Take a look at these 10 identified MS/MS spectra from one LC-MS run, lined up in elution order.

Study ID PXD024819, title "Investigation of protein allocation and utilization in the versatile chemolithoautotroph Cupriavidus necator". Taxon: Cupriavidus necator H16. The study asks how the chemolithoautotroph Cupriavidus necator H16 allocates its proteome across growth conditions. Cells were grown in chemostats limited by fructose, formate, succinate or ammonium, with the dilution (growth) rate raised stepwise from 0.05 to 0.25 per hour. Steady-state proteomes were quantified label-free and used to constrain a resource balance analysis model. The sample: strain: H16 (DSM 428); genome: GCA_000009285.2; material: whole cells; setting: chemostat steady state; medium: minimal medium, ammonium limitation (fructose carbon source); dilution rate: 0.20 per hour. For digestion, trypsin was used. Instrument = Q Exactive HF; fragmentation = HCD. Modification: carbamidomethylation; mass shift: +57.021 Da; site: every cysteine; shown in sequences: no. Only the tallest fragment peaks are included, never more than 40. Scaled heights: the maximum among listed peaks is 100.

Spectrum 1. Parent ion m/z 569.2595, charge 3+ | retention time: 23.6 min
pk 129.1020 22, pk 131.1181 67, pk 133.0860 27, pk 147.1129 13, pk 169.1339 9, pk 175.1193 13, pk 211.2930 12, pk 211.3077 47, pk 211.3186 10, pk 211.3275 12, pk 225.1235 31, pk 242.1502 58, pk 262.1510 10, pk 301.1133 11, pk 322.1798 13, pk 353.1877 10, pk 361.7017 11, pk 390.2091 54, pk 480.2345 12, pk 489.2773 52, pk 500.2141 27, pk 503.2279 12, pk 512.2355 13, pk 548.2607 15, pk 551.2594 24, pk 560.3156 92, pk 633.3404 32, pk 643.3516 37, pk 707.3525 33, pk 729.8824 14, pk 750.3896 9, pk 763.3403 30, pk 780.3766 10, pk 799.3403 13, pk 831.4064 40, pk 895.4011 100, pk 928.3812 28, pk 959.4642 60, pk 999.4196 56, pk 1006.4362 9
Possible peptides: {"SGIAHSMDEAM[Oxidation]AVQSR": "confident, 99%"}
Calculated monoisotopic mass: 1704.7560 Da; Precursor error: +0.4 ppm; Backbone bonds with an ion: 8 of 15; Protein match: Carbamoyl phosphate synthase large chain (carB2, Q0K8Y0); Location: 146-161; Species: Cupriavidus necator
Peak labels:
  175.1193 y1
  262.1510 y2
  390.2091 y3
  489.2773 y4
  560.3156 y5
  707.3525 y6
  799.3403 b8
  928.3812 b9
  999.4196 b10
  500.2141 b10^2
  643.3516 y6-64
  242.1502 internal GIA

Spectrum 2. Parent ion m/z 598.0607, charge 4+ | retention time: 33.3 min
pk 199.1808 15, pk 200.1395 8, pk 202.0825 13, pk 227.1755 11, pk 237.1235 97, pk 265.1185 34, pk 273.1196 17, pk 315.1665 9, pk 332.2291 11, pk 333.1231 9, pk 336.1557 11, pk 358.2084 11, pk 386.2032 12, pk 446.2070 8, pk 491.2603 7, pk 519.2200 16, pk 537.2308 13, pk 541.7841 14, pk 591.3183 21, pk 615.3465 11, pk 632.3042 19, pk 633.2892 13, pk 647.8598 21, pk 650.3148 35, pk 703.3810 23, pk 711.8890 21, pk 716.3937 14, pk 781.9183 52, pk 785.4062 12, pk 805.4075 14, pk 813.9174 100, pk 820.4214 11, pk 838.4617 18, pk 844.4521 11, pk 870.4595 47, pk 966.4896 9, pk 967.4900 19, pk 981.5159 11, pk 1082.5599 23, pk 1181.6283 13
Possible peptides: {"TYASNILGM[Oxidation]QLVTHQTGPEGKK": "confident, 99%"}
Calculated monoisotopic mass: 2388.2107 Da; Precursor error: +1.2 ppm; Backbone bonds with an ion: 15 of 21; Protein match: Succinate--CoA ligase [ADP-forming] subunit beta (sucC, Q0KE75); Location: 71-92; Species: Cupriavidus necator
Peak labels:
  332.2291 y3
  615.3465 y6
  716.3937 y7
  844.4521 y8
  981.5159 y9
  491.2603 y9^2
  1082.5599 y10
  541.7841 y10^2
  1181.6283 y11
  591.3183 y11^2
  647.8598 y12^2
  711.8890 y13^2
  785.4062 y14^2
  813.9174 y15^2
  870.4595 y16^2
  265.1185 b2
  336.1557 b3
  537.2308 b5
  650.3148 b6
  820.4214 b8
  703.3810 y13-17^2
  781.9183 y15-64^2
  805.4075 y15-17^2
  838.4617 y16-64^2
  519.2200 b5-18
  632.3042 b6-18
  633.2892 b6-17
  237.1235 a2
  199.1808 internal IL-28
  202.0825 internal SN
  227.1755 internal IL
  273.1196 internal ASN
  315.1665 internal SNI
  333.1231 internal GM[Oxidation]Q
  386.2032 internal ASNI
  446.2070 internal LGM[Oxidation]Q

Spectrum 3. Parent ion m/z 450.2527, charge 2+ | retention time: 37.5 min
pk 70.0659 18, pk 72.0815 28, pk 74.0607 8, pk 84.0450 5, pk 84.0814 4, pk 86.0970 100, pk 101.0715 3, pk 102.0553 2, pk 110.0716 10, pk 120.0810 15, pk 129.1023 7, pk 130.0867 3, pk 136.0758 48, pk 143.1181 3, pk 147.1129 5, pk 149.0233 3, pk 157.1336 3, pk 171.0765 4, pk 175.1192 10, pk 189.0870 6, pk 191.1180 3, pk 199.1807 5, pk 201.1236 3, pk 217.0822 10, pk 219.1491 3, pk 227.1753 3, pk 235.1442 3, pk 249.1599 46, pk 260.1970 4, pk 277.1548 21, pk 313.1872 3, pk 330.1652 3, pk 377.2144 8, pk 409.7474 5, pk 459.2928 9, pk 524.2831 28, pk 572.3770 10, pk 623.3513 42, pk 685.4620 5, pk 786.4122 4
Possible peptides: {"LYVFTTR": "confident, 99%"}
Calculated monoisotopic mass: 898.4913 Da; Precursor error: -0.5 ppm; Backbone bonds with an ion: 5 of 6; Protein match: Leucine--tRNA ligase (leuS, Q0K707); Location: 726-732; Species: Cupriavidus necator
Peak labels:
  175.1192 y1
  377.2144 y3
  524.2831 y4
  623.3513 y5
  786.4122 y6
  277.1548 b2
  249.1599 a2
  72.0815 immonium V
  74.0607 immonium T
  86.0970 immonium L/I
  120.0810 immonium F
  136.0758 immonium Y

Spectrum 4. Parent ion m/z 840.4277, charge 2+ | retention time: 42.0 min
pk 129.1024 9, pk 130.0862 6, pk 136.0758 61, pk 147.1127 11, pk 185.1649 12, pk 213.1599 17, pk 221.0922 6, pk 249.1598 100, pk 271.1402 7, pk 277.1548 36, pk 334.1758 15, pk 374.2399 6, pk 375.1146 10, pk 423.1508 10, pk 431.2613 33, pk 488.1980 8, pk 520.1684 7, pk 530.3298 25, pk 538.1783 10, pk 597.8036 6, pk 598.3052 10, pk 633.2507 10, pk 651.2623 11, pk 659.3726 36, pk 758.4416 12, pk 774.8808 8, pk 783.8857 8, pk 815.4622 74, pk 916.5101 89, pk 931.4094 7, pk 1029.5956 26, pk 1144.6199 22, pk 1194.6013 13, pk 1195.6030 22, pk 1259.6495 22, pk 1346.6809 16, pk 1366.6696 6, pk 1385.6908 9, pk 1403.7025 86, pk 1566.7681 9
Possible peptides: {"IYGSDDLTGVEVGGAVK": "confident, 99%"}
Calculated monoisotopic mass: 1678.8414 Da; Precursor error: -0.3 ppm; Backbone bonds with an ion: 14 of 16; Protein match: Glycerol-3-phosphate dehydrogenase [NAD(P)+] (gpsA, Q0KET4); Location: 182-198; Species: Cupriavidus necator
Peak labels:
  147.1127 y1
  374.2399 y4
  431.2613 y5
  530.3298 y6
  659.3726 y7
  758.4416 y8
  815.4622 y9
  916.5101 y10
  1029.5956 y11
  1144.6199 y12
  1259.6495 y13
  1346.6809 y14
  1403.7025 y15
  1566.7681 y16
  783.8857 y16^2
  277.1548 b2
  334.1758 b3
  651.2623 b6
  129.1024 y1-18
  130.0862 y1-17
  1385.6908 y15-18
  774.8808 y16-18^2
  633.2507 b6-18
  249.1598 a2
  221.0922 internal YG
  375.1146 internal GSDD
  423.1508 internal YGSD
  136.0758 immonium Y

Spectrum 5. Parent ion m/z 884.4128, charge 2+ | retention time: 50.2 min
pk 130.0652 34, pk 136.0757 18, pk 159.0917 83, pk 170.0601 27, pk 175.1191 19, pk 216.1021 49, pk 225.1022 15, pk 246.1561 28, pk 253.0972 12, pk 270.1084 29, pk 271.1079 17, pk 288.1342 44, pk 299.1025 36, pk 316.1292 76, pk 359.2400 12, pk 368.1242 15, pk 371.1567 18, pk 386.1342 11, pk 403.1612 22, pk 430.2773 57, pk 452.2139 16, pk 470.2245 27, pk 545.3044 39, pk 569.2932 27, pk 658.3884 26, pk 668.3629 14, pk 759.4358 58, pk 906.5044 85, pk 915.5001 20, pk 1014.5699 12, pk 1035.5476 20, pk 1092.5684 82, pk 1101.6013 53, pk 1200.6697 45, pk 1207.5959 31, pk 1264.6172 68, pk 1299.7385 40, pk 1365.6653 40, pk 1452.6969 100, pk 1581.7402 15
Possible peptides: {"WESTGDGEFTIDAIAR": "confident, 99%"}
Calculated monoisotopic mass: 1766.8111 Da; Precursor error: -0.1 ppm; Backbone bonds with an ion: 15 of 15; Protein match: Chaperone protein HtpG (htpG, Q0K8D7); Location: 155-170; Species: Cupriavidus necator
Peak labels:
  175.1191 y1
  246.1561 y2
  359.2400 y3
  430.2773 y4
  545.3044 y5
  658.3884 y6
  759.4358 y7
  906.5044 y8
  1035.5476 y9
  1092.5684 y10
  1207.5959 y11
  1264.6172 y12
  1365.6653 y13
  1452.6969 y14
  1581.7402 y15
  316.1292 b2
  403.1612 b3
  288.1342 a2
  159.0917 immonium W

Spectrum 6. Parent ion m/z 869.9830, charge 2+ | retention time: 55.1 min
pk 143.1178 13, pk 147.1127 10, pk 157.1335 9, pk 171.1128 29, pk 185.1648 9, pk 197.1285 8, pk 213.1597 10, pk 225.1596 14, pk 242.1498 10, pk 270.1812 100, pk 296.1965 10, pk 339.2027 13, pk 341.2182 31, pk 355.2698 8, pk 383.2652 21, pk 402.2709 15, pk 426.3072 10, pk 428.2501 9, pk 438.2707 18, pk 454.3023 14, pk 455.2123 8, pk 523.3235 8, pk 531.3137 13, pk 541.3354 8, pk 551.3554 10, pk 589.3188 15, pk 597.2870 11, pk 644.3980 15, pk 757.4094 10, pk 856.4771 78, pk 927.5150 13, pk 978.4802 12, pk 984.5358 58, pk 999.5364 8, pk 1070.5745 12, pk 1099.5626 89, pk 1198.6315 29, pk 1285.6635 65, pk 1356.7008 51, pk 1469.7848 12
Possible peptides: {"GIVIASVDGAPDIEAALK": "confident, 99%"}
Calculated monoisotopic mass: 1737.9513 Da; Precursor error: +0.1 ppm; Backbone bonds with an ion: 13 of 17; Protein match: ABC transporter (frcB, Q0K137); Location: 251-268; Species: Cupriavidus necator
Peak labels:
  147.1127 y1
  402.2709 y4
  531.3137 y5
  644.3980 y6
  856.4771 y8
  927.5150 y9
  984.5358 y10
  1099.5626 y11
  1198.6315 y12
  1285.6635 y13
  1356.7008 y14
  1469.7848 y15
  171.1128 b2
  270.1812 b3
  383.2652 b4
  454.3023 b5
  541.3354 b6
  523.3235 b6-18
  143.1178 a2
  355.2698 a4
  426.3072 a5
  185.1648 internal IV-28
  213.1597 internal IV
  455.2123 internal PDIE
  597.2870 internal PDIEAA

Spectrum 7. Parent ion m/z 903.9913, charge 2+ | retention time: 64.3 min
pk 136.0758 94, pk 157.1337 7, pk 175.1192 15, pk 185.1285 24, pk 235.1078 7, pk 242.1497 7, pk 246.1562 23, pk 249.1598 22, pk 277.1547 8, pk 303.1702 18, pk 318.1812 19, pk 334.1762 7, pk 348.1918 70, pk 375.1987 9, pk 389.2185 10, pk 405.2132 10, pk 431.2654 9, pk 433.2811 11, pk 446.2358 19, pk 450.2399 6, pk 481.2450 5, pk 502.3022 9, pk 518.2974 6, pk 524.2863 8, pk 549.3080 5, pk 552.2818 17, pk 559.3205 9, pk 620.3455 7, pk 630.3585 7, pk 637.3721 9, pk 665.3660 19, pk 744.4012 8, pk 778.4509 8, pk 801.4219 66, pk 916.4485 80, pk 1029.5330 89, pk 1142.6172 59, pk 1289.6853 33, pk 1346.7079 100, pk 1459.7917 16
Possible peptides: {"LAYIGFLLDGNAIAEAR": "confident, 99%"}
Calculated monoisotopic mass: 1805.9676 Da; Precursor error: +0.3 ppm; Backbone bonds with an ion: 15 of 16; Protein match: Thioredoxin (trxA, Q0K7Z7); Location: 148-164; Species: Cupriavidus necator
Peak labels:
  175.1192 y1
  246.1562 y2
  375.1987 y3
  446.2358 y4
  559.3205 y5
  630.3585 y6
  744.4012 y7
  801.4219 y8
  916.4485 y9
  1029.5330 y10
  1142.6172 y11
  1289.6853 y12
  1346.7079 y13
  1459.7917 y14
  185.1285 b2
  348.1918 b3
  518.2974 b5
  665.3660 b6
  778.4509 b7
  157.1337 a2
  637.3721 a6
  235.1078 internal AY
  249.1598 internal YI-28
  277.1547 internal YI
  318.1812 internal IGF
  334.1762 internal YIG
  405.2132 internal AYIG
  431.2654 internal IGFL
  481.2450 internal YIGF
  136.0758 immonium Y

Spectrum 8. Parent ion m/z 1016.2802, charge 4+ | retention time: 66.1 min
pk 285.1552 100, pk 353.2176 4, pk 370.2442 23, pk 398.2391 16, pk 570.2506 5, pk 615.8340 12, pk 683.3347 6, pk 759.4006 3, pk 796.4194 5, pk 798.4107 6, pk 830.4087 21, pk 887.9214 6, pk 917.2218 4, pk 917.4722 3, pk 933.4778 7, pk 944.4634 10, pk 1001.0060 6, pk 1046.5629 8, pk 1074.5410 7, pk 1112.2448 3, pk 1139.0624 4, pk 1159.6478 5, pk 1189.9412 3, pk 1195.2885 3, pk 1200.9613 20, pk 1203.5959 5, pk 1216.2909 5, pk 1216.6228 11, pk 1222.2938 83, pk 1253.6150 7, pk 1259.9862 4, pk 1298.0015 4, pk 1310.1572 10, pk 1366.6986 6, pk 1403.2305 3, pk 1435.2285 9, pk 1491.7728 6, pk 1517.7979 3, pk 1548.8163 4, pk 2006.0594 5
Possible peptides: {"AVNIPTDQQILHILTQEFIIDGQEDVREPIGM[Oxidation]SGIR": "fairly confident, 90%"}
Calculated monoisotopic mass: 4061.0892 Da; Precursor error: +0.6 ppm; Backbone bonds with an ion: 16 of 35; Protein match: Cell division protein FtsA (ftsA, Q0K6M8); Location: 117-152; Species: Cupriavidus necator
Peak labels:
  615.8340 y11^2
  830.4087 y15^2
  887.9214 y16^2
  944.4634 y17^2
  1001.0060 y18^2
  1074.5410 y19^2
  1139.0624 y20^2
  1253.6150 y22^2
  1310.1572 y23^2
  1366.6986 y24^2
  1435.2285 y25^2
  1491.7728 y26^2
  1189.9412 y31^3
  1222.2938 y32^3
  1259.9862 y33^3
  1298.0015 y34^3
  285.1552 b3
  398.2391 b4
  798.4107 y15-64^2
  1403.2305 y25-64^2
  370.2442 a4
  570.2506 internal PTDQQ
  683.3347 internal PTDQQI

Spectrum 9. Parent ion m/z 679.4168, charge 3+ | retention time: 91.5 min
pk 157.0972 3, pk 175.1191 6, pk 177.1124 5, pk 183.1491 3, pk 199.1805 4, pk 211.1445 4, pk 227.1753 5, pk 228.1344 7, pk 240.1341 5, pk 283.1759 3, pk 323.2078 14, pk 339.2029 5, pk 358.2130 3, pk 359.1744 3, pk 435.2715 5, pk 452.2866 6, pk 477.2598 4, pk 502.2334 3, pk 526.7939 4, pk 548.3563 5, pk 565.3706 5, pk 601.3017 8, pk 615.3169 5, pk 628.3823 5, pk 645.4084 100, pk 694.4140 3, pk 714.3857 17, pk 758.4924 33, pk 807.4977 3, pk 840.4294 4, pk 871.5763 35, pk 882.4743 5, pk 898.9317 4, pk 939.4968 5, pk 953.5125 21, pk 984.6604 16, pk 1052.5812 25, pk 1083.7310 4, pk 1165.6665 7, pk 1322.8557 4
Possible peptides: {"VGAMIEIPAAVLLLPLFLR": "confident, 99%"}
Calculated monoisotopic mass: 2035.2268 Da; Precursor error: +0.9 ppm; Backbone bonds with an ion: 14 of 18; Protein match: Phosphoenolpyruvate-protein phosphotransferase (phbI, P23536); Location: 441-459; Species: Cupriavidus necator
Peak labels:
  175.1191 y1
  435.2715 y3
  548.3563 y4
  645.4084 y5
  323.2078 y5^2
  758.4924 y6
  871.5763 y7
  984.6604 y8
  1083.7310 y9
  1322.8557 y12
  157.0972 b2
  228.1344 b3
  359.1744 b4
  601.3017 b6
  714.3857 b7
  882.4743 b9
  953.5125 b10
  1052.5812 b11
  1165.6665 b12
  628.3823 y5-17
  183.1491 internal IP-28
  199.1805 internal LL-28
  211.1445 internal IP
  227.1753 internal LL
  240.1341 internal PAA
  339.2029 internal PAAV
  358.2130 internal PLF
  452.2866 internal PAAVL
  565.3706 internal PAAVLL

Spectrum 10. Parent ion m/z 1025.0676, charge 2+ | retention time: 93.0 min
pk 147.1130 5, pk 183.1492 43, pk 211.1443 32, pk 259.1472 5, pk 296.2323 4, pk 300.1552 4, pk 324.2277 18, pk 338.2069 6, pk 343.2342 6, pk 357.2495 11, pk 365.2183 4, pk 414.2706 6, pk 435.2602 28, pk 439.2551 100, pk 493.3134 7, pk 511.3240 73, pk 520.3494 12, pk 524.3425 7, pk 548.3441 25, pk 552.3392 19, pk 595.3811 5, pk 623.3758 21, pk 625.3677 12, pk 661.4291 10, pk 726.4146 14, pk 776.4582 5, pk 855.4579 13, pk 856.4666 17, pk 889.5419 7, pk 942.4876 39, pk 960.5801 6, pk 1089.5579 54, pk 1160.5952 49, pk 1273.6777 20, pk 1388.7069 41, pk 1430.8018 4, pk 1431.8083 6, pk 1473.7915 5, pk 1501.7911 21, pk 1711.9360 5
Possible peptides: {"[Gln->pyro-Glu]-QLIPLLDLAFSETNPGPLK": "confident, 99%"}
Calculated monoisotopic mass: 2048.1194 Da; Precursor error: +0.6 ppm; Backbone bonds with an ion: 15 of 18; Protein match: 4-hydroxy-tetrahydrodipicolinate synthase (dapA4, Q0K061); Location: 243-261; Species: Cupriavidus necator
Peak labels:
  147.1130 y1
  357.2495 y3
  414.2706 y4
  511.3240 y5
  625.3677 y6
  726.4146 y7
  855.4579 y8
  942.4876 y9
  1089.5579 y10
  1160.5952 y11
  1273.6777 y12
  1388.7069 y13
  1501.7911 y14
  1711.9360 y16
  856.4666 y16^2
  338.2069 b3
  435.2602 b4
  548.3441 b5
  661.4291 b6
  776.4582 b7
  889.5419 b8
  960.5801 b9
  520.3494 a5
  183.1492 internal IP-28
  211.1443 internal IP
  300.1552 internal DLA
  324.2277 internal LIP
  365.2183 internal PGPL
  439.2551 internal PLLD
  552.3392 internal PLLDL
  623.3758 internal PLLDLA